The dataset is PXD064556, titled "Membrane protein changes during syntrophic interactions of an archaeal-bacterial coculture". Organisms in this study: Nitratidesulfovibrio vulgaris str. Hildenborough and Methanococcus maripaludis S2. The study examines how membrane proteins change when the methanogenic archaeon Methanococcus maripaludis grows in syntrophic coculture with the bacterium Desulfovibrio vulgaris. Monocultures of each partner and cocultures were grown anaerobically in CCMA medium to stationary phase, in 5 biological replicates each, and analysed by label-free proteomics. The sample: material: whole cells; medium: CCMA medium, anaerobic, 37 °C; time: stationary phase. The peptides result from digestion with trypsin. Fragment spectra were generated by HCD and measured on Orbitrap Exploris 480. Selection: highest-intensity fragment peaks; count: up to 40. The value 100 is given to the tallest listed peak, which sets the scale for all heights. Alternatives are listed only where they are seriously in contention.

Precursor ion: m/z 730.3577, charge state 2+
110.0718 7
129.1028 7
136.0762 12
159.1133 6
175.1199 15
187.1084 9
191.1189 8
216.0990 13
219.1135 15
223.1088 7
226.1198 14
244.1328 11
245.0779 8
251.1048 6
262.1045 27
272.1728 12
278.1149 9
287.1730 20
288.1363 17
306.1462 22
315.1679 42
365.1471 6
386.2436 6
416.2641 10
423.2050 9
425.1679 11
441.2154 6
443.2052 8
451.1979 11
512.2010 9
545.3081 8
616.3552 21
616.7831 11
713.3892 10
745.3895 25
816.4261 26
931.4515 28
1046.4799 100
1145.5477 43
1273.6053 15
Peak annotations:
* 159.1133 = a2
* 175.1199 = y1
* 187.1084 = b2
* 216.0990 = internal-SGA
* 226.1198 = b3-H2O
* 244.1328 = b3
* 287.1730 = a4
* 315.1679 = b4
* 416.2641 = y4
* 545.3081 = y5
* 745.3895 = y7
* 816.4261 = y8
* 931.4515 = y9
* 1046.4799 = y10
* 1145.5477 = y11
* 1273.6053 = y13
Call: VSGAVDDAEAEAVAR - 0.99
PTMs: none | Monoisotopic mass: 1458.6951 Da | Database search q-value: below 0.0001 | From protein: Arginine biosynthesis bifunctional protein ArgJ (argJ, P62060) | Position in protein: 275-289 | Protein's organism: Nitratidesulfovibrio vulgaris | Residues whose order the peaks leave open: V1-S2, E9-A10, A12-A14